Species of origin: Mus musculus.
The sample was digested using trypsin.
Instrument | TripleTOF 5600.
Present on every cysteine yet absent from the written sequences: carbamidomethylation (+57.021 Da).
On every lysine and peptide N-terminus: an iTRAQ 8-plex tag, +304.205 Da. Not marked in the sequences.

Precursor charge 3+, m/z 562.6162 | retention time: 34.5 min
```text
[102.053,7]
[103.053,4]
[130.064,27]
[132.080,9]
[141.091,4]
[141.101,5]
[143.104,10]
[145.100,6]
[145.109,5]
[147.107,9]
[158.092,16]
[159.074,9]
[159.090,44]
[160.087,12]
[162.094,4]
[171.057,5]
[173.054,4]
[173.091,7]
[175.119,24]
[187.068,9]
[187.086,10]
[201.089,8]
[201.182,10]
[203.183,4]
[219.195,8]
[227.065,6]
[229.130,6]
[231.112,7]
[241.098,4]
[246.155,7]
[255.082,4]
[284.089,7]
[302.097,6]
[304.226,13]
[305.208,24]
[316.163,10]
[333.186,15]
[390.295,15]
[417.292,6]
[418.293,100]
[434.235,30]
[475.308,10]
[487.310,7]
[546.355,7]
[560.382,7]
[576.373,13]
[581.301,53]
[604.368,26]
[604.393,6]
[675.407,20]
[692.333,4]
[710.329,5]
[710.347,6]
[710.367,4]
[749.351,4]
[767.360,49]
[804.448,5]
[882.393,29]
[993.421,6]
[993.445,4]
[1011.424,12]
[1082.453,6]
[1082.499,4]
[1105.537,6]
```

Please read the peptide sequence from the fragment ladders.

With a charge of 3+, the precursor at m/z 562.6162 amounts to 1684.827 Da as a neutral molecule.

Series: y; read from: C-terminus; start: water plus a proton (19.018):
y1 175.119: +156.101 = R
y2 246.155: +71.036 = A
y3 333.186: +87.031 = S
y4 434.235: +101.049 = T
y5 581.301: +147.066 = F
y6 710.347: +129.046 = E
y7 767.360: +57.013 = G
y8 882.393: +115.033 = D
y9 1011.424: +129.031 = E
y10 1082.453: +71.029 = A
Gap between the last y ion and the whole peptide (MH+): 603.38 = tentatively L/I + W, after taking off the terminal +304.21, order unknown

b series, read from the N-terminus, beginning at a proton (1.007):
b1 418.293: +417.286 = L/I with the terminal +304.21
b2 604.368: +186.075 = W
b3 675.407: +71.039 = A
b4 804.448: +129.041 = E
b 1105.537: +301.089 = tentatively D + W, order unknown

Spectrum assigned to LWAEDGEFTSAR (calc. 1684.836 Da). The masses do not tell L from I, so that choice is not read from the ladders.

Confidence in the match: very strong, 99%
Interpreted peaks:
imm. E 102.053
y1-NH3+ 158.092
internal SA 159.074
imm. W 159.090
internal DG 173.054
y1+ 175.119
y2-NH3+ 229.130
y2+ 246.155
internal EDG 302.097
intact tag 305.208
y3-NH3+ 316.163
y3+ 333.186
a1+ 390.295
b1+ 418.293
y4+ 434.235
a2+ 576.373
y5+ 581.301
b2+ 604.368
b3+ 675.407
y6-H2O+ 692.333
y6+ 710.347
y7-H2O+ 749.351
y7+ 767.360
b4+ 804.448
y8+ 882.393
y9-H2O+ 993.421
y9+ 1011.424
y10+ 1082.453
b7+ 1105.537